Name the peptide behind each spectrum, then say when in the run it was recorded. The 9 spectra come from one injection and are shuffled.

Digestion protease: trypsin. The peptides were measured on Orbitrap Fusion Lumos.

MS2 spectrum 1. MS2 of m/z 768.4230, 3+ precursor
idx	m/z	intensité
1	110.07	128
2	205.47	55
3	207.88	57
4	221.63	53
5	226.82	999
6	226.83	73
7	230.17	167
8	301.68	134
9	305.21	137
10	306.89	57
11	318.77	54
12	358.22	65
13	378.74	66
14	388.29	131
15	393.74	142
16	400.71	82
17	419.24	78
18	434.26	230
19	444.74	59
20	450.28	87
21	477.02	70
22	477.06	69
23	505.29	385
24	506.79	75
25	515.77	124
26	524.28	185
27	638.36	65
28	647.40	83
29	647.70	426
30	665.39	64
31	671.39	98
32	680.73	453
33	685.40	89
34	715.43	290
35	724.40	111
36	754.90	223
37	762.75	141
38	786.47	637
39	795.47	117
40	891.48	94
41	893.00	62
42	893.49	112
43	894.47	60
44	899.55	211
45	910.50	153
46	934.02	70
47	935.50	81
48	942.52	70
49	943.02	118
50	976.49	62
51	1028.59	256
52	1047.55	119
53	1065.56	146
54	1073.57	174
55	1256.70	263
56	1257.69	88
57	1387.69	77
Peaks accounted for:
  795.47 y4
  910.50 y5
  1047.55 y6
  524.28 y6(2+)
  935.50 y14(2+)
  434.26 b1
  505.29 b2
  715.43 b4
  786.47 b5
  899.55 b6
  1028.59 b7
  1256.70 b9
  754.90 b11(2+)
  515.77 y6-NH3(2+)
  1387.69 y9-NH3
  891.48 y13-NH3(2+)
  762.75 parent-NH3(3+)
  647.40 internal DK(+304.21)V
  685.40 internal HDK(+304.21)
  110.07 imm H
  305.21 cleaved tag
Proposed peptide: (+304.21)-EAPLAIELDHDK(+304.21)VMN
Reliability: very strong, 99%
Elution time: 72.0 minutes

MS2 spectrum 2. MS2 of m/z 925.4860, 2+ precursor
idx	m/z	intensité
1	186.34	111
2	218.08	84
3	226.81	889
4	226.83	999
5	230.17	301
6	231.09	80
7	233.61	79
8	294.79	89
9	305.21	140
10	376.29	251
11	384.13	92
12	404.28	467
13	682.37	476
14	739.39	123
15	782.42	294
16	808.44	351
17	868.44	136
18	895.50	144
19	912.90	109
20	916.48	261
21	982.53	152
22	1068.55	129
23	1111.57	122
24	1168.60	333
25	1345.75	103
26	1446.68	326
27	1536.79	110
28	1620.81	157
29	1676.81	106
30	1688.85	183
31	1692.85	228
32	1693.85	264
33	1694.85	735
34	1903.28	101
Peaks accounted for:
  782.42 y4
  895.50 y5
  982.53 y6
  1111.57 y7
  1168.60 y8
  1446.68 y10
  404.28 b1
  682.37 b3
  739.39 b4
  868.44 b5
  1068.55 b7
  808.44 b9(2+)
  376.29 a1
  916.48 parent-H2O(2+)
  305.21 cleaved tag
Proposed peptide: (+304.21)-VYDGESLK(+304.21)DTD
Reliability: very strong, 99%
Elution time: 56.4 minutes

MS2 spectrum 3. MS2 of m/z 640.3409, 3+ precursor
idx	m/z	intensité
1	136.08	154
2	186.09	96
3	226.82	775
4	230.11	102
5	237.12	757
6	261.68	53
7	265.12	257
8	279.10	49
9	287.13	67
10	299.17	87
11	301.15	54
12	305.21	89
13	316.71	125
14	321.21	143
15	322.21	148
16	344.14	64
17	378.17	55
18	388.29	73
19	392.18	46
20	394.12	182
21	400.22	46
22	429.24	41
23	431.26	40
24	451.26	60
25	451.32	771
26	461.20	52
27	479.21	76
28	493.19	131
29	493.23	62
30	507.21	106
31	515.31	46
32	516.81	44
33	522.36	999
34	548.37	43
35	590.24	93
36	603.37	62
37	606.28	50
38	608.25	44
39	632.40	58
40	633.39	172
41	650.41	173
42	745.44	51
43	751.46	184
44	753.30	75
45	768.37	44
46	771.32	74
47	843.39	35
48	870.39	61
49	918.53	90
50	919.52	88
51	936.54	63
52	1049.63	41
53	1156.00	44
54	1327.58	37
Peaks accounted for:
  451.32 y1
  522.36 y2
  261.68 y2(2+)
  650.41 y3
  751.46 y4
  936.54 y6
  1049.63 y7
  265.12 b2
  493.23 b4
  608.25 b5
  771.32 b6
  870.39 b7
  632.40 y3-H2O
  633.39 y3-NH3
  431.26 y5-H2O(2+)
  918.53 y6-H2O
  919.52 y6-NH3
  590.24 b5-H2O
  753.30 b6-H2O
  237.12 a2
  186.09 internal GQ
  230.11 internal QT
  279.10 internal DY
  287.13 internal GQT
  299.17 internal IGQ
  344.14 internal LDD
  378.17 internal DYV
  392.18 internal YLD
  394.12 internal DDY
  400.22 internal IGQT
  493.19 internal DDYV
  507.21 internal YLDD
  136.08 imm Y
  305.21 cleaved tag
Proposed peptide: TYLDDYVIGQTQAK(+304.21)
Reliability: very strong, 99%
Elution time: 66.1 minutes

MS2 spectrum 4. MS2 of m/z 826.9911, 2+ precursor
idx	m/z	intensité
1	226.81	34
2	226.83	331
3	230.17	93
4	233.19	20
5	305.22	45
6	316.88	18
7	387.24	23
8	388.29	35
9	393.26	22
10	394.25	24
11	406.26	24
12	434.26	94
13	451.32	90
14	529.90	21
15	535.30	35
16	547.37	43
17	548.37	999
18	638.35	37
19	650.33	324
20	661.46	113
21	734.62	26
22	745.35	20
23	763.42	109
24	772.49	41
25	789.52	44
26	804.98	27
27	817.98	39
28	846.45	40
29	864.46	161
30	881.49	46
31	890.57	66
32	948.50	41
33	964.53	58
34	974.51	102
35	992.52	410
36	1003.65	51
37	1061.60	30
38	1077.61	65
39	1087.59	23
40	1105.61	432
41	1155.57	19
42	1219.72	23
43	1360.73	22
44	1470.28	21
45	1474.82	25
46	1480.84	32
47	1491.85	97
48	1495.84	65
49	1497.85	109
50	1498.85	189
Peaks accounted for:
  451.32 y1
  548.37 y2
  661.46 y3
  789.52 y4
  890.57 y5
  1003.65 y6
  1219.72 y8
  434.26 b1
  535.30 b2
  650.33 b3
  763.42 b4
  864.46 b5
  992.52 b6
  1105.61 b7
  772.49 y4-NH3
  846.45 b5-H2O
  974.51 b6-H2O
  1087.59 b7-H2O
  406.26 a1
  964.53 a6
  1077.61 a7
  817.98 parent-H2O(2+)
  305.22 cleaved tag
Proposed peptide: (+304.21)-ETDLTQIPK(+304.21)
Reliability: very strong, 99%
Elution time: 61.1 minutes

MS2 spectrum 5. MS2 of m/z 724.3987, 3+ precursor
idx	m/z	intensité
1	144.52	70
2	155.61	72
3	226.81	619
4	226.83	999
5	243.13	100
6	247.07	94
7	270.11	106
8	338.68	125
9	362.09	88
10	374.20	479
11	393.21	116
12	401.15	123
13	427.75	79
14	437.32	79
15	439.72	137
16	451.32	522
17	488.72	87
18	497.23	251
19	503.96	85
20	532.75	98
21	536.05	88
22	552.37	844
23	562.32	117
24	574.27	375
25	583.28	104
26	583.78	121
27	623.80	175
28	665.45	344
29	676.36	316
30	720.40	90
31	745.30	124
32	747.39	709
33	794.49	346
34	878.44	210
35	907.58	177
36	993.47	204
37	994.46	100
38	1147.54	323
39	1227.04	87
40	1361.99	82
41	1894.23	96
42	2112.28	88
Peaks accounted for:
  451.32 y1
  552.37 y2
  665.45 y3
  794.49 y4
  907.58 y5
  562.32 b3
  676.36 b4
  747.39 b5
  878.44 b6
  993.47 b7
  1147.54 b9-H2O
  243.13 internal LE
  247.07 internal MD
Proposed peptide: (+304.21)-AGQ(+0.98)NAMDATVLEITK(+304.21)
Reliability: strong, 90%
Elution time: 80.1 minutes

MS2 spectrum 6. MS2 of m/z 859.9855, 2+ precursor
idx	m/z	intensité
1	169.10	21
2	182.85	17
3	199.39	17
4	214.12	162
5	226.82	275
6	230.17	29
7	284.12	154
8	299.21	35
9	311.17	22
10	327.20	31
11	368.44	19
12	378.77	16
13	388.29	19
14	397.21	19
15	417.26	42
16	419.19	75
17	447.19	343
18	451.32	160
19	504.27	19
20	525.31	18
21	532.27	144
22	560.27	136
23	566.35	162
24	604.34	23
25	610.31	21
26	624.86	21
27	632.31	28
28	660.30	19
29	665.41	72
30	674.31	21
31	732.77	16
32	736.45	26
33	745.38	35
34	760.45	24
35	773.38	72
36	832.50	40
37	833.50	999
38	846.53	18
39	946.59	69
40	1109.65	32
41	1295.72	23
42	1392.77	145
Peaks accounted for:
  451.32 y1
  566.35 y2
  665.41 y3
  736.45 y4
  833.50 y5
  946.59 y6
  1109.65 y7
  1295.72 y9
  1392.77 y10
  214.12 b3
  327.20 b4
  610.31 b7
  773.38 b8
  299.21 a4
  745.38 a8
  169.10 internal PA
  284.12 internal PGE
  397.21 internal IPGE
  447.19 internal PGEY
  560.27 internal PGEYI
Proposed peptide: GGVIPGEYIPAVDK(+304.21)
Reliability: very strong, 99%
Elution time: 70.9 minutes

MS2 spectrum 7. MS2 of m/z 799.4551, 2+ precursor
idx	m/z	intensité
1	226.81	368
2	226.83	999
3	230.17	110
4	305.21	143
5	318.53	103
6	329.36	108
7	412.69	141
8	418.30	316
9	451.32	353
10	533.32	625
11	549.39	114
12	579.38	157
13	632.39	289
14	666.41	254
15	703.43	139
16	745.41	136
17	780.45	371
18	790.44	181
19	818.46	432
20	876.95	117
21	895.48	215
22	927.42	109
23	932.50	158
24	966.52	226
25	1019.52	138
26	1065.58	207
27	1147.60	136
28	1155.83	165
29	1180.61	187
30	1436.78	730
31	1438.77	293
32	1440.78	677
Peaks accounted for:
  451.32 y1
  579.38 y3
  666.41 y4
  780.45 y5
  895.48 y6
  966.52 y7
  1065.58 y8
  1180.61 y9
  418.30 b1
  533.32 b2
  632.39 b3
  703.43 b4
  818.46 b5
  932.50 b6
  1019.52 b7
  1147.60 b9
  790.44 parent-H2O(2+)
  305.21 cleaved tag
Proposed peptide: (+304.21)-LN(+0.98)VADNSGAK(+304.21)
Reliability: very strong, 99%
Elution time: 52.4 minutes

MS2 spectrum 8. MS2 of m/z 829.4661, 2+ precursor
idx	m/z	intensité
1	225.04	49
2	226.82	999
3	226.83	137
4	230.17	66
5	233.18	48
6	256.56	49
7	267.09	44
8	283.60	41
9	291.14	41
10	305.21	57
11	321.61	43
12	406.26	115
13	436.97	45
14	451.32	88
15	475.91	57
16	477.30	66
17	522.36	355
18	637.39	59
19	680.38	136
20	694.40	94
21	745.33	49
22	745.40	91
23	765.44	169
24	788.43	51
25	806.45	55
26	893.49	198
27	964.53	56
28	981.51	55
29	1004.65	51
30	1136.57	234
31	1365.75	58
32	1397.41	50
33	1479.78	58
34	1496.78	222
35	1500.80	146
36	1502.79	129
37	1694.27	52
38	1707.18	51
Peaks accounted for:
  451.32 y1
  522.36 y2
  637.39 y3
  694.40 y4
  765.44 y5
  981.51 y7
  406.26 b1
  477.30 b2
  893.49 b6
  964.53 b7
  1136.57 b9
  305.21 cleaved tag
Proposed peptide: (+304.21)-TASLTDAGN(+0.98)AK(+304.21)
Reliability: very strong, 99%
Elution time: 48.5 minutes

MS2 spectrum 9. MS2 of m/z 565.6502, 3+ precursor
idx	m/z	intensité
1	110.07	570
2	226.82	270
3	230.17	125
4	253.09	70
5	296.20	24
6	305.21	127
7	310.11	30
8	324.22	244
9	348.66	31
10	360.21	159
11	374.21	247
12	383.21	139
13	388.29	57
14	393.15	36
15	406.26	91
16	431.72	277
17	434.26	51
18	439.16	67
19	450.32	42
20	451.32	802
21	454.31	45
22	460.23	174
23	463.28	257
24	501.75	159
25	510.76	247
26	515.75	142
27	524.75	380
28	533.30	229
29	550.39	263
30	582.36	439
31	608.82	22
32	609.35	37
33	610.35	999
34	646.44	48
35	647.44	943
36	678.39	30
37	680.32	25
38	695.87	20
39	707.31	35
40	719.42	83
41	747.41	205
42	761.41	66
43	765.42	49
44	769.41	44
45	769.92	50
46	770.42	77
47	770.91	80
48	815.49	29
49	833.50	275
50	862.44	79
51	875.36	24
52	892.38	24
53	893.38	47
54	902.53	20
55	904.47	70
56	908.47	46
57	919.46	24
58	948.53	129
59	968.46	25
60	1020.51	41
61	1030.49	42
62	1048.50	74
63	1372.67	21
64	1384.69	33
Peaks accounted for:
  451.32 y1
  550.39 y2
  647.44 y3
  324.22 y3(2+)
  833.50 y5
  948.53 y6
  406.26 b1
  463.28 b2
  610.35 b3
  747.41 b4
  374.21 b4(2+)
  862.44 b5
  431.72 b5(2+)
  919.46 b6
  460.23 b6(2+)
  1048.50 b7
  524.75 b7(2+)
  815.49 y5-H2O
  1030.49 b7-H2O
  515.75 b7-H2O(2+)
  582.36 a3
  719.42 a4
  1020.51 a7
  253.09 internal HN(+0.98)
  310.11 internal HN(+0.98)G
  439.16 internal HN(+0.98)GE
  110.07 imm H
  305.21 cleaved tag
Proposed peptide: (+304.21)-TGFHN(+0.98)GEPVK(+304.21)
Reliability: very strong, 99%
Elution time: 46.9 minutes